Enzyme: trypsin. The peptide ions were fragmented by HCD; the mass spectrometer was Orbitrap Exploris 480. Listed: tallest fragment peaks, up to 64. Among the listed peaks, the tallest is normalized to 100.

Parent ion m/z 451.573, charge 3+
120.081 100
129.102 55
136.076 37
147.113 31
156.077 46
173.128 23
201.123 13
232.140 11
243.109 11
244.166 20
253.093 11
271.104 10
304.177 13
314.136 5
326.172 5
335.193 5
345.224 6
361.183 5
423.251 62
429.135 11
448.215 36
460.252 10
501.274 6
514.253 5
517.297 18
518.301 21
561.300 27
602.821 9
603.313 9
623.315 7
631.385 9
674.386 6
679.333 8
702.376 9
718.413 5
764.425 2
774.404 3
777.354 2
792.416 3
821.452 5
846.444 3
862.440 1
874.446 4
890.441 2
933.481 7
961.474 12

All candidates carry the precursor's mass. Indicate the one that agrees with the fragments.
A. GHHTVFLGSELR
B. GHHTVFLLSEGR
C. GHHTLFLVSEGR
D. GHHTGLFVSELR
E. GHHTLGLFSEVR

Answer: B
How many b and y ions match? 5 for A, 8 for B, 4 for C, 0 for D and 0 for E.

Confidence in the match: almost certain, 99%
Assigned peaks: 120.081 -> Imm-F, 448.215 -> y4, 561.300 -> y5, 232.140 -> y2, 679.333 -> b6, 674.386 -> y6, 514.253 -> b5-H2O, 821.452 -> y7, 314.136 -> b3-H2O, 361.183 -> y3, 774.404 -> b7-H2O, 792.416 -> b7, 764.425 -> a7